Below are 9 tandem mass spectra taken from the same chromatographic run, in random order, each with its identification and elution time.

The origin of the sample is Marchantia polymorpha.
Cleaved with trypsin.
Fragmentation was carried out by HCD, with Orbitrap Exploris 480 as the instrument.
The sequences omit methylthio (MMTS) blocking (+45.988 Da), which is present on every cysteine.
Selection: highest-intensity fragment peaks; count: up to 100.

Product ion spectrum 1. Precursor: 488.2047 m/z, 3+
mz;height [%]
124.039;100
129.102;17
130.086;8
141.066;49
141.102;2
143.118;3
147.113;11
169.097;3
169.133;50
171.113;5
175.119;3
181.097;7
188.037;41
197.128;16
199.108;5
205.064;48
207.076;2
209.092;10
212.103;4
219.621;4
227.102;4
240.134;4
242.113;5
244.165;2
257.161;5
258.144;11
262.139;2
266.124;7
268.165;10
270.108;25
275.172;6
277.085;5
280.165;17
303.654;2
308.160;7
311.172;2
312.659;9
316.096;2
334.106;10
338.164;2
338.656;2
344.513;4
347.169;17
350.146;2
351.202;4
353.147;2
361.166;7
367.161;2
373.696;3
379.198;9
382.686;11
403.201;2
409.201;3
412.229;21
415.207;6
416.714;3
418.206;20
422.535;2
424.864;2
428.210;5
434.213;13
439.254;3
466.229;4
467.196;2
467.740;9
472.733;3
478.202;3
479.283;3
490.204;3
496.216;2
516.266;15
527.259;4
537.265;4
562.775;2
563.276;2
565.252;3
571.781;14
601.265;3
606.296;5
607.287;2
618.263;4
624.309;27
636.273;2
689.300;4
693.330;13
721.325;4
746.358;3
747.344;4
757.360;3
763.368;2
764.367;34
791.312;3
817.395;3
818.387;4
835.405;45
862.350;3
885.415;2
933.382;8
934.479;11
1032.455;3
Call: GM[+15.9949]EPVAAS[+79.9663]PDHQK
ID confidence: very high, 99%
Assigned peaks: [(141.066, "b2-CH4SO"), (205.064, "b2"), (835.405, "y8-H3PO4"), (764.367, "y7-H3PO4"), (624.309, "y5"), (270.108, "b3-CH4SO"), (412.229, "y3"), (418.206, "y8-H3PO4++"), (347.169, "y6-H3PO4++"), (129.102, "y1-H2O"), (516.266, "y10-H3PO4++"), (693.330, "y6-H3PO4"), (147.113, "y1"), (258.144, "y2-NH3"), (382.686, "y7-H3PO4++"), (934.479, "y9-H3PO4"), (268.165, "internal PVA"), (334.106, "b3"), (312.659, "y5++"), (467.740, "y9-H3PO4++"), (933.382, "y8"), (130.086, "y1-NH3"), (275.172, "y2"), (606.296, "y5-H2O"), (257.161, "y2-H2O"), (527.259, "y4"), (537.265, "b6-CH4SO"), (466.229, "b5-CH4SO"), (791.312, "y6"), (565.252, "y10++"), (1032.455, "y9"), (862.350, "y7"), (478.202, "internal PDHQ"), (601.265, "b6"), (350.146, "internal PDH"), (303.654, "y5-H2O++"), (467.196, "y8++"), (367.161, "b4-CH4SO"), (607.287, "y5-NH3"), (316.096, "b3-H2O")]
Elution time: 23.5 minutes

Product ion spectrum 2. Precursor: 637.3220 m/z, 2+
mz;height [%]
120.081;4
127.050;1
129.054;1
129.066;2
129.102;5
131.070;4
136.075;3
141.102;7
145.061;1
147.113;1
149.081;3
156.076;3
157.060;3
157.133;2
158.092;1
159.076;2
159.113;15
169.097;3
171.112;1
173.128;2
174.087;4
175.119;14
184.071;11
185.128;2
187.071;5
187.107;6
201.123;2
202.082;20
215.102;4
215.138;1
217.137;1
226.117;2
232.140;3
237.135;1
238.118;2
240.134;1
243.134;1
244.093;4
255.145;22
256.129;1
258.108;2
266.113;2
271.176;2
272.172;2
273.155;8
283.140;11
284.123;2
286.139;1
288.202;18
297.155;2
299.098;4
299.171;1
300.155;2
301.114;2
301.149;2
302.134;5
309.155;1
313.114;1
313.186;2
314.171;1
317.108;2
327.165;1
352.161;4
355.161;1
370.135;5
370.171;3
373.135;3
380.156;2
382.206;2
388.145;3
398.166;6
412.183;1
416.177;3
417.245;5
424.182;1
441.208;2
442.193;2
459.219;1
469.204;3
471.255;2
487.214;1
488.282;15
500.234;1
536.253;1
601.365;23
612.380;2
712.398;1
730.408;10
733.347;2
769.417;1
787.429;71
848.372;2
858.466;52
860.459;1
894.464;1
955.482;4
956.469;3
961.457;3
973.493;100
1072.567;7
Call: GGSVDAGEIAELR
ID confidence: very high, 99%
Assigned peaks: [(973.493, "y9"), (787.429, "y7"), (858.466, "y8"), (601.365, "y5"), (202.082, "b3"), (288.202, "y2"), (159.113, "internal SV-CO"), (488.282, "y4"), (175.119, "y1"), (283.140, "b4-H2O"), (184.071, "b3-H2O"), (730.408, "y6"), (273.155, "a4"), (1072.567, "y10"), (187.107, "internal SV"), (398.166, "b5-H2O"), (302.134, "internal SVD"), (187.071, "internal DA"), (417.245, "y3"), (174.087, "a3"), (955.482, "y9-H2O"), (215.102, "internal VD"), (244.093, "internal DAG"), (416.177, "b5"), (169.097, "internal SV-H2O"), (373.135, "internal DAGE"), (469.204, "b6-H2O"), (956.469, "y9-NH3"), (129.066, "internal AG"), (301.149, "b4"), (157.133, "internal IA-CO"), (271.176, "y2-NH3"), (284.123, "internal SVD-H2O"), (185.128, "internal IA"), (258.108, "internal AGE"), (159.076, "internal DA-CO"), (300.155, "internal GEI"), (471.255, "y4-NH3"), (158.092, "y1-NH3"), (769.417, "y7-H2O"), (314.171, "internal EIA"), (487.214, "b6"), (145.061, "internal GS"), (127.050, "internal GS-H2O"), (243.134, "internal EI"), (286.139, "internal VDA"), (459.219, "a6"), (712.398, "y6-H2O"), (215.138, "internal EI-CO")]
Elution time: 67.6 minutes

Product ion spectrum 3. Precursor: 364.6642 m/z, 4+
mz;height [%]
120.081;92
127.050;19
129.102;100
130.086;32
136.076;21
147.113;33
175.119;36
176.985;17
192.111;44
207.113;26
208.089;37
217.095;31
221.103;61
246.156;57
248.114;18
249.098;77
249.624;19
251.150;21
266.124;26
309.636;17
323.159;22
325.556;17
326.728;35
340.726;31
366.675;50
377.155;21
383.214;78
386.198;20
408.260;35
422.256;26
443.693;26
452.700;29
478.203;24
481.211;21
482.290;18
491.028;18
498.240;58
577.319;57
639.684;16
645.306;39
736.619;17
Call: QHQTGGDSFDHAR
ID confidence: very high, 99%
Assigned peaks: [(120.081, "Imm-F"), (383.214, "y3"), (249.098, "b2-NH3"), (498.240, "y4"), (246.156, "y2"), (366.675, "y6++"), (192.111, "y3++"), (645.306, "y5"), (175.119, "y1"), (452.700, "y8++"), (266.124, "b2"), (443.693, "y8-H2O++"), (478.203, "b4-NH3"), (323.159, "y5++"), (377.155, "b3-NH3"), (481.211, "y9++"), (249.624, "y4++"), (248.114, "b4++")]
Elution time: 16.2 minutes

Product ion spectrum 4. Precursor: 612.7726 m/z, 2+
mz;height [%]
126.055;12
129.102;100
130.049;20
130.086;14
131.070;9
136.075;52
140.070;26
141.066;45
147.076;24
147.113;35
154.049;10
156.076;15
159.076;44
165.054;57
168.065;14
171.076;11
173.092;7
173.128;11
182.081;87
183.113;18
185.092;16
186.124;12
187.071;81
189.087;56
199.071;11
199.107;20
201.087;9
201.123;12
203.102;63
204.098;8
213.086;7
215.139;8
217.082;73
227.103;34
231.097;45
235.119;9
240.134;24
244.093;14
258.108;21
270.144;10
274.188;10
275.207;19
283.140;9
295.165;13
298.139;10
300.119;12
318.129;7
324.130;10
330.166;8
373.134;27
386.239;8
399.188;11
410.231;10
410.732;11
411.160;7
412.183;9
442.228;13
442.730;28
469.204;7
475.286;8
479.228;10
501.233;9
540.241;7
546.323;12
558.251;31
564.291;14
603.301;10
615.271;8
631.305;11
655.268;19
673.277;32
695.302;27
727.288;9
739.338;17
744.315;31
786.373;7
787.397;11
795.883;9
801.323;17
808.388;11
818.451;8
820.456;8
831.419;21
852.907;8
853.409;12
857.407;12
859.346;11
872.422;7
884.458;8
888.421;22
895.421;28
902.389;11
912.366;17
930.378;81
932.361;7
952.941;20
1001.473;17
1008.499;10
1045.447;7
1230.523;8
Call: ADADGKDQEIY
ID confidence: very high, 99%
Assigned peaks: [(182.081, "y1"), (930.378, "b9"), (187.071, "b2"), (136.075, "Imm-Y"), (159.076, "a2"), (673.277, "b7"), (558.251, "b6"), (373.134, "b4"), (258.108, "b3"), (655.268, "b7-H2O"), (912.366, "b9-H2O"), (244.093, "internal ADG"), (295.165, "y2"), (902.389, "a9"), (501.233, "internal KDQE"), (540.241, "b6-H2O")]
Elution time: 42.2 minutes

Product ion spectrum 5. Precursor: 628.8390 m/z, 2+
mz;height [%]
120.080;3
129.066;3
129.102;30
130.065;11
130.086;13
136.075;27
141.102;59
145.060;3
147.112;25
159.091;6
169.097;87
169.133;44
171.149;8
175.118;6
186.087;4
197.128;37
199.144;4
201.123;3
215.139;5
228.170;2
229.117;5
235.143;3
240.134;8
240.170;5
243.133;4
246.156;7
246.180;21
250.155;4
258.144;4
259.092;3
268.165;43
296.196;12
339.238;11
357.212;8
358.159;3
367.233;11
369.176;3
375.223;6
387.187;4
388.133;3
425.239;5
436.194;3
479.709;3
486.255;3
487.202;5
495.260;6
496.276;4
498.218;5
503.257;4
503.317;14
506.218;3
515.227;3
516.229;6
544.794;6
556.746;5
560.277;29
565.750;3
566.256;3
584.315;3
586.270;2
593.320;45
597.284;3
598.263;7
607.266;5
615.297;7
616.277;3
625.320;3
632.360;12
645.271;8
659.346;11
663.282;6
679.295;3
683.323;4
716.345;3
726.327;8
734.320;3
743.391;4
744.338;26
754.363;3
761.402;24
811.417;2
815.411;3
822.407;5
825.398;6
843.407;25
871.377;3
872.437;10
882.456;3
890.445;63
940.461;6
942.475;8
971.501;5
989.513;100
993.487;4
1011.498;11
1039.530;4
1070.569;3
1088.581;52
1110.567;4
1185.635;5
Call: APVVEEEKEVK
ID confidence: very high, 99%
Assigned peaks: [(989.513, "y8"), (169.097, "b2"), (890.445, "y7"), (141.102, "a2"), (1088.581, "y9"), (593.320, "y10++"), (169.133, "internal PV-CO"), (268.165, "b3"), (197.128, "internal PV"), (129.102, "y1-H2O"), (147.112, "y1"), (761.402, "y6"), (246.180, "y2"), (503.317, "y4"), (130.086, "y1-NH3"), (632.360, "y5"), (296.196, "internal PVV"), (367.233, "b4"), (1011.498, "b9"), (339.238, "a4"), (872.437, "y7-H2O"), (240.134, "internal EK-H2O"), (171.149, "internal VV-CO"), (357.212, "y3-H2O"), (495.260, "y8++"), (516.229, "internal EEEK"), (375.223, "y3"), (544.794, "y9++"), (487.202, "internal VEEE"), (425.239, "internal PVVE"), (229.117, "internal VE"), (971.501, "y8-H2O"), (1185.635, "y10"), (240.170, "a3"), (199.144, "internal VV"), (496.276, "b5"), (993.487, "b9-H2O"), (258.144, "internal EK"), (1110.567, "b10"), (250.155, "b3-H2O"), (743.391, "y6-H2O"), (387.187, "internal EEK"), (683.323, "internal PVVEEE"), (369.176, "internal EEK-H2O"), (201.123, "internal VE-CO"), (584.315, "y10-H2O++"), (1070.569, "y9-H2O"), (486.255, "y8-H2O++"), (754.363, "b7"), (358.159, "internal VEE"), (259.092, "internal EE"), (388.133, "internal EEE"), (625.320, "b6"), (882.456, "b8"), (228.170, "y2-H2O")]
Elution time: 58.5 minutes

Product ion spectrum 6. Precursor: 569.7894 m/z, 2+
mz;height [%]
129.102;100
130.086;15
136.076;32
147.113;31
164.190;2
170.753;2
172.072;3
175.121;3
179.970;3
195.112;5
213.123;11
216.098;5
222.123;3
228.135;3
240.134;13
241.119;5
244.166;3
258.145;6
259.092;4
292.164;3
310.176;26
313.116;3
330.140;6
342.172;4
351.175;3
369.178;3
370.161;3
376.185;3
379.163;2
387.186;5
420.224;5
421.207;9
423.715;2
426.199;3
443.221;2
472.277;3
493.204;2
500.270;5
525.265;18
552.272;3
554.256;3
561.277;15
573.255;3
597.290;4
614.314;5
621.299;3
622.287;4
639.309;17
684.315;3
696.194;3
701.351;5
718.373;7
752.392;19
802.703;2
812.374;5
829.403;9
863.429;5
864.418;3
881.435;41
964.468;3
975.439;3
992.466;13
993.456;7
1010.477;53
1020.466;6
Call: KEELNSQYK
ID confidence: very high, 99%
Assigned peaks: [(129.102, "y1-H2O"), (1010.477, "y8"), (881.435, "y7"), (136.076, "Imm-Y"), (147.113, "y1"), (310.176, "y2"), (752.392, "y6"), (525.265, "y4"), (639.309, "y5"), (130.086, "y1-NH3"), (561.277, "precursor-NH3++"), (992.466, "b8"), (240.134, "b2-H2O"), (421.207, "y3-NH3"), (829.403, "b7"), (993.456, "y8-NH3"), (330.140, "internal NSQ"), (258.145, "b2"), (812.374, "b7-NH3"), (241.119, "b2-NH3"), (701.351, "b6"), (500.270, "b4"), (387.186, "b3"), (420.224, "y3-H2O"), (863.429, "y7-H2O"), (216.098, "internal SQ"), (614.314, "b5"), (342.172, "b6-H2O++"), (597.290, "b5-NH3"), (259.092, "internal EE"), (622.287, "y5-NH3"), (351.175, "b6++"), (975.439, "b8-NH3"), (684.315, "b6-NH3"), (472.277, "a4"), (964.468, "a8"), (228.135, "internal LN"), (370.161, "b3-NH3"), (369.178, "b3-H2O"), (621.299, "y5-H2O"), (292.164, "y2-H2O"), (379.163, "internal SQY"), (493.204, "internal NSQY"), (443.221, "internal LNSQ")]
Elution time: 20.3 minutes

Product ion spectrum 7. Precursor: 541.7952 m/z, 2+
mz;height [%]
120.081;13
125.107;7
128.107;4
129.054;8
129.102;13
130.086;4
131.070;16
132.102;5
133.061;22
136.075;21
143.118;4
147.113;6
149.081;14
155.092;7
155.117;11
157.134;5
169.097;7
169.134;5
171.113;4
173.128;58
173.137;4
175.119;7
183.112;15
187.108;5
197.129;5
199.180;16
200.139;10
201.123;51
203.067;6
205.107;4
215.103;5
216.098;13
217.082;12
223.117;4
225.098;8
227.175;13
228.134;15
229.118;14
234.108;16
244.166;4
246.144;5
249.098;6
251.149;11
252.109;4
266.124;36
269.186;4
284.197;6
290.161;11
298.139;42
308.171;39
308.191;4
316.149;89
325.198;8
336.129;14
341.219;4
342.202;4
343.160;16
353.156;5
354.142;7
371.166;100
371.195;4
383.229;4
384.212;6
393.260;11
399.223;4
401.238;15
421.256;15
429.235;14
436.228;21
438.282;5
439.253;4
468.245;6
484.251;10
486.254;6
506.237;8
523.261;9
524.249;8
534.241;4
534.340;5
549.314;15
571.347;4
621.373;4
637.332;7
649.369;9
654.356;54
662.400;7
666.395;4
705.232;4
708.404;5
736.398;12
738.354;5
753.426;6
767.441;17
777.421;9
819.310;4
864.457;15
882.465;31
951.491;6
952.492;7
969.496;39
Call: LSDLLGLHQS
ID confidence: very high, 99%
Assigned peaks: [(371.166, "y3"), (316.149, "b3"), (173.128, "a2"), (654.356, "y6"), (201.123, "b2"), (298.139, "b3-H2O"), (969.496, "y9"), (308.171, "internal GLH"), (266.124, "internal HQ"), (882.465, "y8"), (436.228, "internal GLHQ"), (767.441, "y7"), (199.180, "internal LL-CO"), (234.108, "y2"), (183.112, "b2-H2O"), (864.457, "y8-H2O"), (421.256, "internal LGLH"), (401.238, "a4"), (229.118, "internal DL"), (429.235, "b4"), (216.098, "y2-H2O"), (227.175, "internal LL"), (217.082, "y2-NH3"), (251.149, "internal LH"), (484.251, "y4"), (523.261, "y5-H2O"), (524.249, "y5-NH3"), (637.332, "y6-NH3"), (952.492, "y9-H2O isotope"), (354.142, "y3-NH3"), (951.491, "y9-H2O"), (284.197, "internal LLG"), (203.067, "internal SD"), (353.156, "y3-H2O"), (342.202, "internal DLL"), (143.118, "internal LG-CO"), (399.223, "internal DLLG"), (171.113, "internal LG")]
Elution time: 75.6 minutes

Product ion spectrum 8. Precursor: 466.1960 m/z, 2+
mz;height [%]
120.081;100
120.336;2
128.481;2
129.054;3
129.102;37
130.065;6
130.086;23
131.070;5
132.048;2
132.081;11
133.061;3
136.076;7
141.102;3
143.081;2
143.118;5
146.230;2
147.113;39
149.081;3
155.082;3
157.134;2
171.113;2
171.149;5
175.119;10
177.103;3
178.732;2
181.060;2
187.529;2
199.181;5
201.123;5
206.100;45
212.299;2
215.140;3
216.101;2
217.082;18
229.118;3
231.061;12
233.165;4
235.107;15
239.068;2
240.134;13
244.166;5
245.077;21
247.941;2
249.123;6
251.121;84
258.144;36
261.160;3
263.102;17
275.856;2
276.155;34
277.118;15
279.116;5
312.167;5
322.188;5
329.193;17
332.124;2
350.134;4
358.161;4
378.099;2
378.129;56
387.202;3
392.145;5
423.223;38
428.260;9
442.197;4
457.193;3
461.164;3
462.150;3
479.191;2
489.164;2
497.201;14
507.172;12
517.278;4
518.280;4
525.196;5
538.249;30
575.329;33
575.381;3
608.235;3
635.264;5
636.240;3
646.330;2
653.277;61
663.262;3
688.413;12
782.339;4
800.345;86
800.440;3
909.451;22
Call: MFDDFEK
ID confidence: very high, 99%
Assigned peaks: [(120.081, "Imm-F"), (800.345, "y6"), (251.121, "a2"), (653.277, "y5"), (378.129, "internal FDD"), (147.113, "y1"), (423.223, "y3"), (129.102, "y1-H2O"), (258.144, "y2-H2O"), (276.155, "y2"), (538.249, "y4"), (130.086, "y1-NH3"), (263.102, "internal FD"), (277.118, "internal FE"), (235.107, "internal FD-CO"), (231.061, "internal DD"), (507.172, "internal DDFE"), (249.123, "internal FE-CO"), (635.264, "y5-H2O"), (392.145, "internal DFE"), (525.196, "internal FDDF"), (279.116, "b2"), (782.339, "y6-H2O"), (457.193, "precursor-H2O++")]
Elution time: 67.1 minutes

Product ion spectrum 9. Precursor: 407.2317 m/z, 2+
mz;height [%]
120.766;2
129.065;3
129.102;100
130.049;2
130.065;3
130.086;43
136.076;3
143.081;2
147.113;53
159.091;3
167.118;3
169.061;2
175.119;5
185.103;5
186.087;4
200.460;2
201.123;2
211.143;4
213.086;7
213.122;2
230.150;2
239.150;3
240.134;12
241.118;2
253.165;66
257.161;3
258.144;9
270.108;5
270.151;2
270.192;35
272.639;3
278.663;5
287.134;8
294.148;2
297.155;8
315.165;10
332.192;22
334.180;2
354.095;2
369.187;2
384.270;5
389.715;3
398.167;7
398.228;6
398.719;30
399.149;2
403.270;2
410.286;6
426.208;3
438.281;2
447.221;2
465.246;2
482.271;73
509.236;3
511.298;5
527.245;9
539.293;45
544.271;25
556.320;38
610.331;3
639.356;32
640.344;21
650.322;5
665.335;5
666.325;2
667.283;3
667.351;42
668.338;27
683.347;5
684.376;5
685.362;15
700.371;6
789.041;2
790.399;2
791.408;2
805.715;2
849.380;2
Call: IRPDGQK
ID confidence: very high, 99%
Assigned peaks: [(129.102, "y1-H2O"), (482.271, "b4"), (253.165, "b2-NH3"), (147.113, "y1"), (539.293, "b5"), (130.086, "y1-NH3"), (667.351, "b6"), (270.192, "b2"), (639.356, "a6"), (398.719, "precursor-NH3++"), (544.271, "y5"), (332.192, "y3"), (315.165, "y3-NH3"), (258.144, "y2-NH3"), (527.245, "y5-NH3"), (398.167, "internal PDGQ"), (213.086, "internal PD"), (700.371, "y6"), (398.228, "precursor-H2O++"), (683.347, "y6-NH3"), (270.108, "internal PDG"), (650.322, "b6-NH3"), (511.298, "a5"), (186.087, "internal GQ"), (426.208, "internal RPDG"), (257.161, "y2-H2O"), (272.639, "y5++"), (447.221, "y4"), (270.151, "b5++"), (334.180, "b6++"), (465.246, "b4-NH3"), (369.187, "internal RPD")]
Elution time: 26.3 minutes